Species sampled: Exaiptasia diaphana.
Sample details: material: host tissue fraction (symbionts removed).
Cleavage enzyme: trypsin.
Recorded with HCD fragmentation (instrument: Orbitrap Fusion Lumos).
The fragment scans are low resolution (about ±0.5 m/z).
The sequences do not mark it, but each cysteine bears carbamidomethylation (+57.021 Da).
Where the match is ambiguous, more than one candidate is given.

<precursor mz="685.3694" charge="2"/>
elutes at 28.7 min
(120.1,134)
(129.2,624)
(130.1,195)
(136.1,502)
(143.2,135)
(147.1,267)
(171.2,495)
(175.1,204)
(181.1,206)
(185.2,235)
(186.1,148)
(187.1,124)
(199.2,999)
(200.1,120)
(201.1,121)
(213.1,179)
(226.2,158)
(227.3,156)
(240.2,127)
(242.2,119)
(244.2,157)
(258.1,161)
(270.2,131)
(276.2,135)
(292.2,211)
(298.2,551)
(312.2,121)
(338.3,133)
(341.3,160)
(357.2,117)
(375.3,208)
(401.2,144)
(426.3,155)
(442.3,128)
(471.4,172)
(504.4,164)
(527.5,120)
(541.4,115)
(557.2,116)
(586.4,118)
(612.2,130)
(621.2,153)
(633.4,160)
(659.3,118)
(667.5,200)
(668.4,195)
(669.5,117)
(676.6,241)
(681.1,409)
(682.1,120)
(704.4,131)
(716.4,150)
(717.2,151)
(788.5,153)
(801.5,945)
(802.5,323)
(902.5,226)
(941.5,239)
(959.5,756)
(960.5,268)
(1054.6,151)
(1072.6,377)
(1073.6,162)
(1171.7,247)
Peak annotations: y1 +K (147.1), y5 (375.3), y6 +E (504.4), y7 +E (633.4), y8 +A (704.4), y9 +P (801.5), y9(2+) (401.2), y10 +T (902.5), y11 +G (959.5), y12 +L (1072.6), y13 +V (1171.7), y13(2+) (586.4), b2 +VV (199.2), b3 +V (298.2), y1-H2O (129.2), y3-NH3 (244.2), y5-H2O (357.2), y11-H2O (941.5), y12-H2O (1054.6), b2-H2O (181.1), a2 (171.2), a3 (270.2), a6 (541.4), parent-H2O(2+) (676.6), y9+i (802.5), y11+i (960.5), y12+i (1073.6)
Top hit: VVVLGTPAEEGGGGK
Match confidence: highly likely
Not ruled out: VVVIGTPAEEGGGGK (less likely)
PTMs: none
Share of listed intensity explained: 58%